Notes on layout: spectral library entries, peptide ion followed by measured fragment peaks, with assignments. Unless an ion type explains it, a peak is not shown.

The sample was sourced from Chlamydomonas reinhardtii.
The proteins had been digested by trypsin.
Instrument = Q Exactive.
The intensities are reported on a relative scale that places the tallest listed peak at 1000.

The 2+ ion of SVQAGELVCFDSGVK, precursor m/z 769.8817
> 368.192 221 b4-H2O
> 505.254 113 y5
> 572.257 227 b6
> 652.336 346 y6
> 667.820 592 y13-H2O 2+
> 685.365 105 b7
> 755.346 797 y7
> 854.407 1000 y8
> 967.494 630 y9
> 1096.542 122 y10
> 1153.549 269 y11
> 1206.604 126 y12-H2O
> 1224.603 174 y12
ID confidence: 0.99